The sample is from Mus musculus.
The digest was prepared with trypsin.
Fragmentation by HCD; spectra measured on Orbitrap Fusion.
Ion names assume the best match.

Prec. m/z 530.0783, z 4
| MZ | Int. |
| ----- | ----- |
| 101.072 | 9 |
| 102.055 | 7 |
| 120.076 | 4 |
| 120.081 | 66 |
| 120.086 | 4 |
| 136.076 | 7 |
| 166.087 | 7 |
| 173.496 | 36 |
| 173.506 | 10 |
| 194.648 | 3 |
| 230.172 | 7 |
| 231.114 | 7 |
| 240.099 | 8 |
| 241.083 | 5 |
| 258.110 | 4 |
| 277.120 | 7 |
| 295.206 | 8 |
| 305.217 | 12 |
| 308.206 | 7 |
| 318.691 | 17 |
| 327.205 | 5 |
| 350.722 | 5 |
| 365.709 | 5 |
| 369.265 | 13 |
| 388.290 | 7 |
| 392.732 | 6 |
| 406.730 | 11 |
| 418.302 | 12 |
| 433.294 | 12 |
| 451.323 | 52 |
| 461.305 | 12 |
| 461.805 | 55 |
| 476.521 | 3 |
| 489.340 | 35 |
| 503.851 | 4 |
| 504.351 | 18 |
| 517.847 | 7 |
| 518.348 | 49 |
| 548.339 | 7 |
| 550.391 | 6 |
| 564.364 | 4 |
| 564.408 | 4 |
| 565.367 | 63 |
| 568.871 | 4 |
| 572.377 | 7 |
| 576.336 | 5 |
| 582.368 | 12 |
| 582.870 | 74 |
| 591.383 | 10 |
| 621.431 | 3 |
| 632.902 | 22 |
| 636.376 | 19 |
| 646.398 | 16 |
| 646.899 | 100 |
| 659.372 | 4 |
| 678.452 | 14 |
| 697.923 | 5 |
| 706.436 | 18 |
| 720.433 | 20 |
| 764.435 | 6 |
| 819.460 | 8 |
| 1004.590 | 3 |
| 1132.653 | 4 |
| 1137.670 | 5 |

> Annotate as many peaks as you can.
451.323: y1 +K[TMTpro]
565.367: y2 +N
678.452: y3 +I
369.265: b1 2+ +[TMTpro]-K[TMTpro]
433.294: b2 2+ +Q
461.805: b3 2+ +G
518.348: b4 2+ +L
582.870: b5 2+ +E
646.899: b6 2+ +Q
720.433: b7 2+ +F
548.339: y2-NH3
706.436: precursor 3+
240.099: EQ-H2O internal
258.110: EQ internal
101.072: imm(Q)
102.055: imm(E)
120.081: imm(F)
305.217: intact tag

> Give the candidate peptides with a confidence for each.
[TMTpro]-K[TMTpro]QGLEQFINK[TMTpro]
Match probability: 0.99
Not ruled out: -